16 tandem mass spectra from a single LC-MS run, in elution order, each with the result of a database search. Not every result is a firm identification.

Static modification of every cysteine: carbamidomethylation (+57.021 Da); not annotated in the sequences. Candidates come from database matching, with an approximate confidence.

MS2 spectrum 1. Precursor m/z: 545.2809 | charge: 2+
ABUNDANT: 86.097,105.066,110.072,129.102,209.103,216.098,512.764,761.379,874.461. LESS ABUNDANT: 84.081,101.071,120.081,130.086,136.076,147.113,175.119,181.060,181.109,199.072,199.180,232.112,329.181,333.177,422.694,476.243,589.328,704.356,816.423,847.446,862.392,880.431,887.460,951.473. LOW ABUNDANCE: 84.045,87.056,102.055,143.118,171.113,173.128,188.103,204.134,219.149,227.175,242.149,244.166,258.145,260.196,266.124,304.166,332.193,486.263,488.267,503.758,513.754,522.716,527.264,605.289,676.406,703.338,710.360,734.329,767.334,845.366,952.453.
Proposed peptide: SQLGDLGSGAGK (0.99)
PTMs: none
From protein: ATP synthase F1 subunit epsilon (PSYICH_LOCUS4529, A0A9P0CNU1)
Residues the ladder does not order: S1-Q2, G7-S8, G9-A10
Peaks accounted for: 84.045 [Q-NH3 immonium]; 84.081 [K-NH3 immonium]; 86.097 [L/I immonium]; 101.071 [Q immonium]; 129.102 [y1-H2O]; 130.086 [y1-NH3]; 147.113 [y1]; 188.103 [a2]; 199.072 [b2-NH3]; 204.134 [y2]; 216.098 [b2]; 258.145 [y3-NH3]; 329.181 [b3]; 332.193 [y4]; 476.243 [y6]; 589.328 [y7]; 704.356 [y8]; 761.379 [y9]; 874.461 [y10]

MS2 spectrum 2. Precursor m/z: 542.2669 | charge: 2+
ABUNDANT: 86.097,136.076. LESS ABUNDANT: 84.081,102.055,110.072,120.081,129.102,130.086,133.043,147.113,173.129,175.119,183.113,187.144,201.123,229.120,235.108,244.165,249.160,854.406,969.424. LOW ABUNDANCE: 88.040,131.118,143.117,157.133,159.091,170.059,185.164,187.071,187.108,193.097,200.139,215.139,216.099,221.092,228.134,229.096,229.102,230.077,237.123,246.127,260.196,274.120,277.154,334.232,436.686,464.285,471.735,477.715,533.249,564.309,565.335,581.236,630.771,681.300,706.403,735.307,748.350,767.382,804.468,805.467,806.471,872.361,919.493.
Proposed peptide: LDCETGFLK at M+1 (0.99)
PTMs: only the fixed ones
From protein: Fibrillin-2 (PSYICH_LOCUS12308, A0A9P0GJ41)
Residues the ladder does not order: C3-E4, G6-F7
Peaks accounted for: 84.081 [K-NH3 immonium]; 86.097 [L/I immonium]; 88.040 [D immonium]; 102.055 [E immonium]; 120.081 [F immonium]; 129.102 [y1-H2O]; 130.086 [y1-NH3]; 133.043 [C(cam) immonium]; 147.113 [y1]; 201.123 [a2]; 229.120 [b2]; 260.196 [y2]; 464.285 [y4]; 533.249 [parent-NH3++]; 565.335 [y5]; 854.406 [y7]; 969.424 [y8]

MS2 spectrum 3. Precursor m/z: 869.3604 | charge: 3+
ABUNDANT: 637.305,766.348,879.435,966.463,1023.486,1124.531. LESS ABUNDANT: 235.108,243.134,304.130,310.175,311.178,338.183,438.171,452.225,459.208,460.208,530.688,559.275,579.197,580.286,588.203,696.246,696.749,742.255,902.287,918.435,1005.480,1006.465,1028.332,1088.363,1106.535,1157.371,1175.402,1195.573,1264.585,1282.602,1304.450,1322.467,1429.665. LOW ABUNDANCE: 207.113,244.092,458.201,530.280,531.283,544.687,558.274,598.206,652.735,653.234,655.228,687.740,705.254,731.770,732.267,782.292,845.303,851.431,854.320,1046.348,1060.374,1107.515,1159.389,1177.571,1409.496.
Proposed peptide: DQGHCGSCWSFSATGSLEGQNYR at M+2 (0.99)
PTMs: only the fixed ones
From protein: Cathepsin L (PSYICH_LOCUS10168, A0A9P0D0D5)
Residues the ladder does not order: D1-Q2, G3-H4, Y22-R23
Peaks accounted for: 207.113 [internal-SF-CO]; 235.108 [internal-SF]; 243.134 [internal-LE]; 244.092 [b2]; 338.183 [y2]; 438.171 [b4]; 452.225 [y3]; 544.687 [b9++]; 579.197 [b10-H2O++]; 580.286 [y4]; 588.203 [b10++]; 598.206 [b5]; 637.305 [y5]; 652.735 [b11-H2O++]; 653.234 [b11-H2O++ isotope]; 655.228 [b6]; 696.246 [b12-H2O++]; 696.749 [b12-H2O++ isotope]; 705.254 [b12++]; 731.770 [b13-H2O++]; 732.267 [b13-NH3++]; 742.255 [b7]; 766.348 [y6]; 782.292 [b14-H2O++]; 854.320 [b16-H2O++]; 879.435 [y7]; 902.287 [b8]; 966.463 [y8]; 1005.480 [y9-H2O]; 1006.465 [y9-NH3]; 1023.486 [y9]; 1060.374 [a9]; 1088.363 [b9]; 1107.515 [y10-NH3]; 1124.531 [y10]; 1175.402 [b10]; 1177.571 [y11-H2O]; 1195.573 [y11]; 1264.585 [y12-H2O]; 1282.602 [y12]; 1304.450 [b11-H2O]; 1322.467 [b11]; 1409.496 [b12]; 1429.665 [y13]

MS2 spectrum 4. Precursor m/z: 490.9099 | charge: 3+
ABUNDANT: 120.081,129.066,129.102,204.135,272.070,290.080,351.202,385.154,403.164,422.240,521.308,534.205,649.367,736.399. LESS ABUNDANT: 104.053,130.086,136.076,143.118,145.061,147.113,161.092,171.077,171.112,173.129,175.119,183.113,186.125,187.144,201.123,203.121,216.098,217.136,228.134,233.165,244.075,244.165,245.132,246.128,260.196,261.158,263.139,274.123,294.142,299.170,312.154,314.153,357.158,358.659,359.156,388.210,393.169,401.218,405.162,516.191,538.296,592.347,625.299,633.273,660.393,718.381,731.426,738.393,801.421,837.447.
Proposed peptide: ECIMVTSGAVAFGK at M+1 (0.99)
PTMs: only the fixed ones
From protein: Uncharacterized protein (PSYICH_LOCUS665, A0A9P0CKB1)
Residues the ladder does not order: E1-C2
Peaks accounted for: 104.053 [M immonium]; 120.081 [F immonium]; 129.066 [internal-GA]; 129.102 [y1-H2O]; 130.086 [y1-NH3]; 143.118 [internal-AV-CO]; 145.061 [internal-SG]; 147.113 [y1]; 171.112 [internal-AV]; 173.129 [internal-VT-CO]; 183.113 [internal-VT-H2O]; 186.125 [y2-H2O]; 201.123 [internal-VT]; 204.135 [y2]; 216.098 [internal-SGA]; 217.136 [internal-IM-CO]; 228.134 [internal-GAV]; 245.132 [internal-IM]; 246.128 [internal-CI-CO]; 261.158 [y5++]; 272.070 [b2-H2O]; 274.123 [internal-CI]; 290.080 [b2]; 299.170 [internal-GAVA]; 351.202 [y3]; 385.154 [b3-H2O]; 403.164 [b3]; 405.162 [internal-CIM]; 422.240 [y4]; 516.191 [b4-H2O]; 521.308 [y5]; 534.205 [b4]; 592.347 [y6]; 633.273 [b5]; 649.367 [y7]; 736.399 [y8]; 837.447 [y9]

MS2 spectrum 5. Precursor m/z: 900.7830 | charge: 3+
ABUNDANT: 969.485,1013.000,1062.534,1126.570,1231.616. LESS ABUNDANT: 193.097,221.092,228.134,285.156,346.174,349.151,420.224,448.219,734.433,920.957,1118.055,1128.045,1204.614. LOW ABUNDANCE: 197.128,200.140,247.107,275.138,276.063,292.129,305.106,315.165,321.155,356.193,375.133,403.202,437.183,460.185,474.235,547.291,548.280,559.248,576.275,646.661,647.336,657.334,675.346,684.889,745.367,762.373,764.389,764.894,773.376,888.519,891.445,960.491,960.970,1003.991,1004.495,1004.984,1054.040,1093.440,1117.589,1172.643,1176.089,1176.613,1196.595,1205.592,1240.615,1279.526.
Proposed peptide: GYAGVQVSPPSENTVIGNRPWWER at M+1 (0.90)
PTMs: none
From protein: Alpha-amylase (PSYICH_LOCUS12704, A0A9P0GIJ6)
Residues the ladder does not order: G1-Y2, P10-E12, N13-R19, P20-R24
Peaks accounted for: 193.097 [a2]; 200.140 [internal-VQ-CO]; 221.092 [b2]; 228.134 [internal-VQ]; 285.156 [internal-GVQ]; 292.129 [b3]; 315.165 [internal-QVS]; 321.155 [a4]; 349.151 [b4]; 356.193 [internal-AGVQ]; 420.224 [a5]; 448.219 [b5]; 548.280 [a6]; 559.248 [b6-NH3]; 576.275 [b6]; 657.334 [b7-H2O]; 675.346 [b7]; 762.373 [b8]; 764.389 [y12++]; 764.894 [y12++ isotope]; 773.376 [y5]; 920.957 [y15++]; 960.970 [y16-NH3++]; 969.485 [y16++]; 1003.991 [b20-NH3++]; 1004.495 [y17-NH3++]; 1013.000 [y17++]; 1062.534 [y18++]; 1118.055 [y19-NH3++]; 1126.570 [y19++]; 1176.089 [y20++]; 1196.595 [y9-NH3]; 1204.614 [y21++]; 1231.616 [y22-NH3++]

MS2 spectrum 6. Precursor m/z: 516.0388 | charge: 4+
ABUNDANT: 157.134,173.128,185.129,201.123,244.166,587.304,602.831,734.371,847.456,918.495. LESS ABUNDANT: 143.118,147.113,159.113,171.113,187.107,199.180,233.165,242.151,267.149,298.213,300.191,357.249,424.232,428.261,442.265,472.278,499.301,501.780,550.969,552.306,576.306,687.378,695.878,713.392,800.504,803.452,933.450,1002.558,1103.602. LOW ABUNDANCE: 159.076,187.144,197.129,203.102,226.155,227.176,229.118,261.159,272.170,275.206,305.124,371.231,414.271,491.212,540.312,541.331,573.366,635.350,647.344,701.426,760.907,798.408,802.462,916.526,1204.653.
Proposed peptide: SLVAAVESVTTSDVQNALKK at M+1 (0.99)
PTMs: none
From protein: Cytochrome b-c1 complex subunit 2, mitochondrial (PSYICH_LOCUS1411, A0A9P0G6Y1)
Residues the ladder does not order: S1-L2, S8-V9, S12-D13, N16-L18
Peaks accounted for: 147.113 [y1]; 173.128 [a2]; 201.123 [b2]; 242.151 [internal-VAA]; 275.206 [y2]; 300.191 [b3]; 371.231 [b4]; 414.271 [a5]; 442.265 [b5]; 501.780 [y9++]; 541.331 [b6]; 552.306 [y10++]; 573.366 [y5]; 602.831 [y11++]; 687.378 [y13-NH3++]; 695.878 [y13++]; 701.426 [y6]; 800.504 [y7]; 1002.558 [y9]; 1103.602 [y10]; 1204.653 [y11]

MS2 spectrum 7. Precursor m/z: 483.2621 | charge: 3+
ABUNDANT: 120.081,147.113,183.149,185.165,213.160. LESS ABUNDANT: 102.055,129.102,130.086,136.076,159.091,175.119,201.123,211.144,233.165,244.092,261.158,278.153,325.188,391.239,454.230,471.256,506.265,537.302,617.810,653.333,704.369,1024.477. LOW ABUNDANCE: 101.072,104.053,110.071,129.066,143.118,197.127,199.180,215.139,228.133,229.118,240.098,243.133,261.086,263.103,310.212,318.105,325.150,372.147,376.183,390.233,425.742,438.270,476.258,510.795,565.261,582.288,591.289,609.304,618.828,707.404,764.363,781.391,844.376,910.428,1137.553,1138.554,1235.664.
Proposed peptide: LVPLNEQFDIMK at M+1 (0.99)
PTMs: none
From protein: GH18 domain-containing protein (PSYICH_LOCUS14919, A0A9P0D8C6)
Residues the ladder does not order: L1-V2
Peaks accounted for: 101.072 [Q immonium]; 102.055 [E immonium]; 104.053 [M immonium]; 120.081 [F immonium]; 129.102 [y1-H2O]; 130.086 [y1-NH3]; 147.113 [y1]; 183.149 [internal-PL-CO]; 185.165 [a2]; 197.127 [internal-VP]; 201.123 [internal-DI-CO]; 211.144 [internal-PL]; 213.160 [b2]; 228.133 [internal-LN]; 229.118 [internal-DI]; 244.092 [internal-NE]; 263.103 [internal-FD]; 278.153 [y2]; 310.212 [b3]; 325.188 [internal-PLN]; 391.239 [y3]; 454.230 [internal-PLNE]; 506.265 [y4]; 582.288 [internal-PLNEQ]; 617.810 [y10++]; 653.333 [y5]; 764.363 [y6-NH3]; 781.391 [y6]; 910.428 [y7]; 1024.477 [y8]; 1137.553 [y9]; 1138.554 [y9 isotope]

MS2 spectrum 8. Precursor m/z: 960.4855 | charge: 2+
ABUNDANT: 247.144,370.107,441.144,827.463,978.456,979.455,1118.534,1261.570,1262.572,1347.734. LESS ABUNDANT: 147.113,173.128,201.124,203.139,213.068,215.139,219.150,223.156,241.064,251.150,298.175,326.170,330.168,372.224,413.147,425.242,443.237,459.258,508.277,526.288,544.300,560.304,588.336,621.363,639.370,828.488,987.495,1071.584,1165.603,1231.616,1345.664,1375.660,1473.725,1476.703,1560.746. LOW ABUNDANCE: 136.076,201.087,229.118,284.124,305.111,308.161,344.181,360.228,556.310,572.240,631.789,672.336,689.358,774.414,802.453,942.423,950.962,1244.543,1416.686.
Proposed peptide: TVELTLPADPANFDSEAK at M+2 (0.80)
Peaks accounted for: 147.113 [y1]; 173.128 [a2]; 201.124 [b2]; 284.124 [internal-PAD]; 326.170 [internal-ELT-H2O]; 330.168 [b3]; 344.181 [internal-ELT]; 425.242 [b4-H2O]; 526.288 [b5-H2O]; 544.300 [b5]; 639.370 [b6-H2O]; 950.962 [parent-NH3++]; 978.456 [y9]; 979.455 [y9 isotope]; 1244.543 [y12-NH3]; 1261.570 [y12]; 1262.572 [y12 isotope]

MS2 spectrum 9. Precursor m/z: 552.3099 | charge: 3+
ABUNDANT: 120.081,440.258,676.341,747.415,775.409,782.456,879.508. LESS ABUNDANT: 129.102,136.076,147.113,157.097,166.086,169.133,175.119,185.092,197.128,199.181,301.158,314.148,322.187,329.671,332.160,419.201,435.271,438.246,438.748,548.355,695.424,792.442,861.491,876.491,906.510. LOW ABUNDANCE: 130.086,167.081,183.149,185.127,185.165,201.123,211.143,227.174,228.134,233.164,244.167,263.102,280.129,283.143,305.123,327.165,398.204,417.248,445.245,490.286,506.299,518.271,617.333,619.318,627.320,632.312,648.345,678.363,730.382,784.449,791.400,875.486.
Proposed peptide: RFDVTGVPSFILFR at M+1 (0.99)
PTMs: none
From protein: Thioredoxin domain-containing protein (PSYICH_LOCUS1793, A0A9P0CEC5)
Residues the ladder does not order: R1-D3
Peaks accounted for: 120.081 [F immonium]; 129.102 [internal-GV-CO]; 157.097 [internal-GV]; 167.081 [internal-PS-H2O]; 169.133 [internal-VP-CO]; 175.119 [y1]; 185.092 [internal-PS]; 197.128 [internal-VP]; 199.181 [internal-IL-CO]; 201.123 [internal-VT]; 227.174 [internal-IL]; 263.102 [internal-FD]; 301.158 [b5-H2O++]; 314.148 [internal-PSF-H2O]; 322.187 [y2]; 329.671 [b6-H2O++]; 332.160 [internal-PSF]; 419.201 [b3]; 435.271 [y3]; 440.258 [y7++]; 445.245 [internal-PSFI]; 518.271 [b4]; 548.355 [y4]; 619.318 [b5]; 648.345 [a6]; 676.341 [b6]; 695.424 [y5]; 747.415 [a7]; 775.409 [b7]; 782.456 [y6]; 861.491 [y7-H2O]; 879.508 [y7]

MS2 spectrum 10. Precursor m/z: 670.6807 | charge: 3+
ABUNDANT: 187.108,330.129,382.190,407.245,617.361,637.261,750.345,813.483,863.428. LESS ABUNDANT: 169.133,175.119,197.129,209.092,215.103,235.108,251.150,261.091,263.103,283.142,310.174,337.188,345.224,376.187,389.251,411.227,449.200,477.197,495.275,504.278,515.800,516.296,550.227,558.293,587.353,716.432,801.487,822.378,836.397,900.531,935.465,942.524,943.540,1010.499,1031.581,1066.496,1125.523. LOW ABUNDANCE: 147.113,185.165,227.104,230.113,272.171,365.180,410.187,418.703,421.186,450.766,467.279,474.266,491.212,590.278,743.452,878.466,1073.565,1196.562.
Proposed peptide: LMHIPEDVMEPVLDTLR at M+2 (0.99)
PTMs: none
From protein: LRRCT domain-containing protein (PSYICH_LOCUS11682, A0A9P0GCH7)
Residues the ladder does not order: L1-H3, P5-D7, T15-L16
Peaks accounted for: 175.119 [y1]; 382.190 [b3]; 389.251 [y3]; 407.245 [y7++]; 418.703 [b7++]; 467.279 [a4]; 495.275 [b4]; 504.278 [y4]; 617.361 [y5]; 716.432 [y6]; 813.483 [y7]; 836.397 [b7]; 935.465 [b8]; 942.524 [y8]; 1073.565 [y9]

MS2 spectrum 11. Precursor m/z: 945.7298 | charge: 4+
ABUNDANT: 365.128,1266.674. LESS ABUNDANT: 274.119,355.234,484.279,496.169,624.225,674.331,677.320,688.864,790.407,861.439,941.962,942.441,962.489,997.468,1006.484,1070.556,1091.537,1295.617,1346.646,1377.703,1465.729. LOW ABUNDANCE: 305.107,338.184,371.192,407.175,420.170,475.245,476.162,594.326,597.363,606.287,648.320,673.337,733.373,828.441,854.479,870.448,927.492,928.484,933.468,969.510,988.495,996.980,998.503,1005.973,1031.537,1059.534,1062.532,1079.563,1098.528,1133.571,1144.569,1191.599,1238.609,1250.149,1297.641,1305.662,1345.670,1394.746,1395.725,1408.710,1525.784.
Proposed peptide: ILQEIENSN(+0.98)KPFVAAIQGSCLGLGFETALAMHYR at M+1 (0.50); else ILQEIEN(+0.98)SNKPFVAAIQGSCLGLGFETALAMHYR at M+1 (0.35)
From protein: Trifunctional enzyme subunit alpha, mitochondrial (PSYICH_LOCUS4018, A0A9P0CMP8)
Peaks accounted for, taking the likeliest candidate: 338.184 [y2]; 355.234 [b3]; 371.192 [internal-LQE]; 475.245 [y3]; 484.279 [b4]; 597.363 [b5]; 606.287 [y4]; 648.320 [y11++]; 677.320 [y5]; 733.373 [y13++]; 790.407 [y6]; 828.441 [b15++]; 861.439 [y7]; 870.448 [y24+++]; 927.492 [b8]; 941.962 [y17++]; 962.489 [y8]; 996.980 [y18-H2O++]; 997.468 [y18-NH3++]; 1005.973 [y18++]; 1062.532 [y19++]; 1091.537 [y9]; 1133.571 [y21++]; 1238.609 [y10]; 1295.617 [y11]; 1408.710 [y12]; 1465.729 [y13]

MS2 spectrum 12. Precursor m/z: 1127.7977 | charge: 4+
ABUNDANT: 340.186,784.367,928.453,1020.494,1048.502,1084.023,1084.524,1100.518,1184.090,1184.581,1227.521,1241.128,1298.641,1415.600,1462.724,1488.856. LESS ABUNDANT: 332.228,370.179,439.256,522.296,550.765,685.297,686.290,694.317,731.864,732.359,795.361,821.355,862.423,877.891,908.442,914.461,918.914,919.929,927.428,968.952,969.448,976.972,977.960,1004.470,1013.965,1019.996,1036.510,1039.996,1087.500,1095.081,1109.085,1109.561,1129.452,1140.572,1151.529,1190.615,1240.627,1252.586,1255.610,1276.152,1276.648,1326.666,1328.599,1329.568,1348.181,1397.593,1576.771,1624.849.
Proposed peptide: NDANPATHCFVTSPELVTALSIAGSLDFNPLTDQLTSCDGKK at M+3 (0.90)
PTMs: only the fixed ones
Residues the ladder does not order: N1-H8, C9-V11, T12-S13, P14-L16, S25-L26, P30-L31, S37-D39, G40-K42
Peaks accounted for: 332.228 [y3]; 340.186 [internal-PEL]; 439.256 [internal-PELV]; 694.317 [y6]; 731.864 [y13++]; 732.359 [y13++ isotope]; 795.361 [y7]; 821.355 [b8]; 862.423 [y15++]; 877.891 [b16++]; 908.442 [y8]; 918.914 [b17-NH3++]; 919.929 [y16++]; 927.428 [b17++]; 968.952 [b18-H2O++]; 969.448 [b18-NH3++]; 977.960 [b18++]; 1004.470 [b19-H2O++]; 1019.996 [y18++]; 1020.494 [y18++ isotope]; 1036.510 [y9]; 1039.996 [y19-NH3++]; 1048.502 [y19++]; 1084.023 [y20++]; 1084.524 [y20++ isotope]; 1140.572 [y21++]; 1151.529 [y10]; 1184.090 [y22++]; 1227.521 [b11]; 1240.627 [y23++]; 1241.128 [y23++ isotope]; 1252.586 [y11]; 1276.152 [y24++]; 1276.648 [y24++ isotope]; 1326.666 [y25++]; 1397.593 [b13-H2O]; 1415.600 [b13]; 1462.724 [y13]; 1576.771 [y14]

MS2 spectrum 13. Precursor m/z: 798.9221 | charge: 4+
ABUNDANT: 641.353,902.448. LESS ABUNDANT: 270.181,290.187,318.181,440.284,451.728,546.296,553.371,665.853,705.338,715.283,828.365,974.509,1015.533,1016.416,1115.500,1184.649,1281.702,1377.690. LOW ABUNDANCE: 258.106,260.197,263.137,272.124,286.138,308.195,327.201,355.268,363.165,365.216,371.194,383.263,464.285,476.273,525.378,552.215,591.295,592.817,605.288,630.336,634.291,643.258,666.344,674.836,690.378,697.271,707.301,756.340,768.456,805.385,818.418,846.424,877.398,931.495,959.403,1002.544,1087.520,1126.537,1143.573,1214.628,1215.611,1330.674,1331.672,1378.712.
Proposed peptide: VGIIGISQYAQEALGDVVYAQLPDVDTDLK at M+2 (0.99)
PTMs: none
From protein: Glycine cleavage system H protein (PSYICH_LOCUS9288, A0A9P0GCI5)
Residues the ladder does not order: V1-I3, S7-Q8, Y9-A10, Q11-A13, L14-V18, T27-D28, L29-K30
Peaks accounted for: 260.197 [y2]; 270.181 [b3]; 272.124 [internal-GDV]; 286.138 [internal-LGD]; 355.268 [a4]; 363.165 [internal-QYA]; 371.194 [internal-EALG]; 383.263 [b4]; 440.284 [b5]; 451.728 [y8++]; 476.273 [y4]; 525.378 [a6]; 553.371 [b6]; 591.295 [y5]; 643.258 [internal-PDVDTD]; 690.378 [y6]; 768.456 [b8]; 805.385 [y7]; 902.448 [y8]; 1002.544 [b10]; 1015.533 [y9]; 1143.573 [y10]; 1214.628 [y11]; 1330.674 [b13]; 1331.672 [b13 isotope]; 1377.690 [y12]

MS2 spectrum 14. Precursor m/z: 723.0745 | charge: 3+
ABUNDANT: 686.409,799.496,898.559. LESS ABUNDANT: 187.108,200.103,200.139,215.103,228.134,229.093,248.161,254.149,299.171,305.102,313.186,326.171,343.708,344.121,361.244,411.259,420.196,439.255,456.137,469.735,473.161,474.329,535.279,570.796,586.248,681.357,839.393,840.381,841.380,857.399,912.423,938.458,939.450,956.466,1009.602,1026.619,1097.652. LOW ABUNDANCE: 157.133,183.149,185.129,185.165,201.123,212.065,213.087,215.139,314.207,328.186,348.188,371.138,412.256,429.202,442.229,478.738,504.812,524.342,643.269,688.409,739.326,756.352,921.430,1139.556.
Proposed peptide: NNDEIGITVLAQVLPDLITK at M+1 (0.99)
PTMs: none
From protein: Phospholipase A-2-activating protein (PSYICH_LOCUS15306, A0A9P0DDT2)
Residues the ladder does not order: P15-D16, T19-K20
Peaks accounted for: 157.133 [internal-LA-CO]; 185.129 [internal-LA]; 200.103 [internal-AQ]; 200.139 [internal-QV-CO]; 201.123 [internal-TV]; 212.065 [b2-NH3]; 213.087 [internal-PD]; 215.139 [internal-IT]; 228.134 [internal-QV]; 229.093 [b2]; 248.161 [y2]; 299.171 [internal-AQV]; 313.186 [internal-LAQ]; 314.207 [internal-ITV]; 326.171 [internal-LPD]; 343.708 [y6++]; 344.121 [b3]; 361.244 [y3]; 412.256 [internal-VLAQ]; 439.255 [internal-LPDL]; 456.137 [b4-NH3]; 473.161 [b4]; 474.329 [y4]; 504.812 [y9-H2O++]; 586.248 [b5]; 643.269 [b6]; 686.409 [y6]; 739.326 [b7-NH3]; 756.352 [b7]; 799.496 [y7]; 839.393 [b8-H2O]; 840.381 [b8-NH3]; 841.380 [b8-NH3 isotope]; 857.399 [b8]; 898.559 [y8]; 938.458 [b9-H2O]; 939.450 [b9-NH3]; 956.466 [b9]; 1009.602 [y9-NH3]; 1026.619 [y9]; 1097.652 [y10]

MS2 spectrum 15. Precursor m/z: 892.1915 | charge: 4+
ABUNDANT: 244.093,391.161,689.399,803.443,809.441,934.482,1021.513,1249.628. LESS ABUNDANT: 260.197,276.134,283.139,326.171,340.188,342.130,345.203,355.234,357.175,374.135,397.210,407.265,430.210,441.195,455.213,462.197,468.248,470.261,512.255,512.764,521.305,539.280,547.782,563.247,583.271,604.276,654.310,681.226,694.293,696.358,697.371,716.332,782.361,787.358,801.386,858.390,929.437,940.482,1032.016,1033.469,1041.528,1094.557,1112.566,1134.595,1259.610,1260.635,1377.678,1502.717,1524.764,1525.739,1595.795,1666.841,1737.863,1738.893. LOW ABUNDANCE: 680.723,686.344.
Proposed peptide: LLQDPEIMTAFQDPEVAAAFQDISMNPANFIK at M+1 (0.99)
PTMs: none
From protein: STI1 domain-containing protein (PSYICH_LOCUS5181, A0A9P0CQ41)
Residues the ladder does not order: L1-Q3, P5-E6, F11-D13, P14-V16, P27-A28, I31-K32
Peaks accounted for: 244.093 [internal-QD]; 260.197 [y2]; 276.134 [internal-FQ]; 283.139 [internal-NPA]; 326.171 [internal-PEV]; 340.188 [internal-PEI]; 342.130 [internal-DPE]; 345.203 [y6++]; 355.234 [b3]; 357.175 [internal-LQD]; 391.161 [internal-FQD]; 397.210 [internal-PEVA]; 407.265 [y3]; 430.210 [internal-PANF]; 441.195 [internal-DPEV]; 455.213 [internal-DPEI]; 462.197 [internal-AFQD]; 468.248 [internal-PEVAA]; 470.261 [b4]; 521.305 [y4]; 539.280 [internal-PEVAAA]; 689.399 [y6]; 696.358 [b6]; 803.443 [y7]; 809.441 [b7]; 934.482 [y8]; 940.482 [b8]; 1021.513 [y9]; 1032.016 [y19++]; 1041.528 [b9]; 1094.557 [b10-H2O]; 1112.566 [b10]; 1134.595 [y10]; 1249.628 [y11]; 1377.678 [y12]; 1502.717 [b13]; 1524.764 [y13]; 1595.795 [y14]; 1737.863 [y16]

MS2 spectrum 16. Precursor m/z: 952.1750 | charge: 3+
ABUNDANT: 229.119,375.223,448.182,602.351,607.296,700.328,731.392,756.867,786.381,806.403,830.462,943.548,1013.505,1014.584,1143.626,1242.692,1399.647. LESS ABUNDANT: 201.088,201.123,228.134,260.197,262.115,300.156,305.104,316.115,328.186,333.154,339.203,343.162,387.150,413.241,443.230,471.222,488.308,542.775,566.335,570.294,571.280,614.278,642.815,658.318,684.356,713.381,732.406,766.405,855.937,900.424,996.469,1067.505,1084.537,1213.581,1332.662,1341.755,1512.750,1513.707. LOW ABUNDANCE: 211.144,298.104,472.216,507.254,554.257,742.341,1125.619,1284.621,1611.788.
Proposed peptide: FNADPLQNLAEADLVVEAIVENIDIK at M+1 (0.90)
PTMs: none
From protein: 3-hydroxyacyl-CoA dehydrogenase (PSYICH_LOCUS1880, A0A9P0CG67)
Residues the ladder does not order: F1-N2, P5-L6, I25-K26
Peaks accounted for: 201.088 [internal-AE]; 201.123 [internal-DL-CO]; 211.144 [internal-PL]; 228.134 [internal-NL]; 229.119 [internal-DL]; 260.197 [y2]; 262.115 [b2]; 298.104 [internal-EAD-H2O]; 300.156 [internal-ADL]; 316.115 [internal-EAD]; 328.186 [internal-DLV]; 333.154 [b3]; 339.203 [internal-PLQ]; 343.162 [internal-VEN]; 375.223 [y3]; 387.150 [internal-AEAD]; 413.241 [internal-VEAI]; 448.182 [b4]; 488.308 [y4]; 602.351 [y5]; 658.318 [b6]; 713.381 [y6-H2O]; 731.392 [y6]; 786.381 [b7]; 830.462 [y7]; 900.424 [b8]; 943.548 [y8]; 996.469 [b9-NH3]; 1013.505 [b9]; 1014.584 [y9]; 1067.505 [b10-NH3]; 1084.537 [b10]; 1125.619 [y10-H2O]; 1143.626 [y10]; 1213.581 [b11]; 1242.692 [y11]; 1284.621 [b12]; 1341.755 [y12]; 1399.647 [b13]; 1611.788 [b15]

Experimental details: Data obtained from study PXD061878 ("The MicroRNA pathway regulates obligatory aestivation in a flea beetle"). The specimen is from Psylliodes chrysocephalus. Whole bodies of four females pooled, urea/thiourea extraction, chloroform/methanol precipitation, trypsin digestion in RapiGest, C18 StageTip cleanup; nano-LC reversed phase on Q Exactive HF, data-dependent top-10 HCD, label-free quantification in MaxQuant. Recorded for this sample: material: whole body, adult females (pool of 4). For digestion, trypsin was used. Ions fragmented via HCD.